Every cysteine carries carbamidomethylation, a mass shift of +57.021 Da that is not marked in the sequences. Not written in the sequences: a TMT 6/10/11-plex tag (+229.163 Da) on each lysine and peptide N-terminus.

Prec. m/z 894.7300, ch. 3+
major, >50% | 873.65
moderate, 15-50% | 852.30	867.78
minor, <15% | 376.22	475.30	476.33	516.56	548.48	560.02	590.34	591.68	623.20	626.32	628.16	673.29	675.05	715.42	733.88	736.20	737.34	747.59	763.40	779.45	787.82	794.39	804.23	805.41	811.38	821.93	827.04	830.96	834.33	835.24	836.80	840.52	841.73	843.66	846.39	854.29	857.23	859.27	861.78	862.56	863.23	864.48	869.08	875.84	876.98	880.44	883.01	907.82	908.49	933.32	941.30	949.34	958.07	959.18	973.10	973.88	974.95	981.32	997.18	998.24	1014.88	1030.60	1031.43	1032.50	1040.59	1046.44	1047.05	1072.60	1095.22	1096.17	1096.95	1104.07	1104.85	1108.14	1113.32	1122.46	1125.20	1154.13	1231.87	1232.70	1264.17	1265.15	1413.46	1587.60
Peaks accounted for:
376.22: y1
475.30: y2
590.34: y3
811.38: b5
591.68: b8++
779.45: b11++
843.66: b12++
907.82: b13++
1154.13: b17++
476.33: y2 isotope
Best match: TYEGMM(ox)HSSCQQEMM(ox)DVK
Confidence: 55%
Not ruled out: TYEGM(ox)MHSSCQQEMM(ox)DVK (20%); TYEGMM(ox)HSSCQQEM(ox)MDVK (15%); TYEGM(ox)MHSSCQQEM(ox)MDVK (5%)
These differ only in where the modification sits.
Protein match: Acyl-protein thioesterase 1 (LYPLA1, O75608)
Residues: 202-219
Organism: Homo sapiens

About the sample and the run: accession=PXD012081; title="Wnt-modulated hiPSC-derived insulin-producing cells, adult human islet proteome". The sample was taken from Homo sapiens. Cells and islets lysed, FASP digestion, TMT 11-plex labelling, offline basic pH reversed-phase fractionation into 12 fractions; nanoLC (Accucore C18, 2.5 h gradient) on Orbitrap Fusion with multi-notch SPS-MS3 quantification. The proteins had been digested by trypsin. Instrument and fragmentation method: Orbitrap Fusion, CID. Expect fragment mass errors of up to 0.5 m/z.